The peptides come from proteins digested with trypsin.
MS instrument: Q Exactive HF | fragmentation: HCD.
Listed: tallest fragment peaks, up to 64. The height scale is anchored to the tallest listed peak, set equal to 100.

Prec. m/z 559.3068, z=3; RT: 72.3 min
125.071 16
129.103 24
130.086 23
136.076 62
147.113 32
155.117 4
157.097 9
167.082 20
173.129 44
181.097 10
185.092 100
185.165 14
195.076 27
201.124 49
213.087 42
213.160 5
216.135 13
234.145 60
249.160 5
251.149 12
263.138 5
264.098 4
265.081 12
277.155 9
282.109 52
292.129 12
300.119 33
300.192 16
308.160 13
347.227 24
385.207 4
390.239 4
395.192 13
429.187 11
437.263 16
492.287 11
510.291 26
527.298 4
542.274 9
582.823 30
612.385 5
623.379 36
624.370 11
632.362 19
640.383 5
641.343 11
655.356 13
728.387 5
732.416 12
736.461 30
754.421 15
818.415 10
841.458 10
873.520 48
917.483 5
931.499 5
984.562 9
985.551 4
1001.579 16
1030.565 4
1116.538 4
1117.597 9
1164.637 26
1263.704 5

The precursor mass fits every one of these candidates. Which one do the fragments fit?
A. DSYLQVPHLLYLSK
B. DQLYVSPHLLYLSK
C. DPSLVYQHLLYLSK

C
b and y ions matched in the spectrum: 8 for A, 8 for B and 16 for C.

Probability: 99%
Identified fragments: 147.113 -> y1; 234.145 -> y2; 347.227 -> y3; 510.291 -> y4; 623.379 -> y5; 736.461 -> y6; 873.520 -> y7; 437.263 -> y7++; 1001.579 -> y8; 1164.637 -> y9; 582.823 -> y9++; 1263.704 -> y10; 632.362 -> y10++; 732.416 -> y12++; 213.087 -> b2; 300.119 -> b3; 129.103 -> y1-H2O; 130.086 -> y1-NH3; 216.135 -> y2-H2O; 492.287 -> y4-H2O; 195.076 -> b2-H2O; 282.109 -> b3-H2O; 395.192 -> b4-H2O; 185.092 -> a2; 173.129 -> int(SL-CO); 185.165 -> int(LV-CO); 201.124 -> int(SL); 213.160 -> int(LV); 249.160 -> int(LY-CO); 251.149 -> int(HL); 263.138 -> int(VY); 277.155 -> int(LY); 292.129 -> int(YQ); 300.192 -> int(SLV); 390.239 -> int(LLY); 429.187 -> int(YQH); 527.298 -> int(HLLY); 542.274 -> int(YQHL); 136.076 -> Y immonium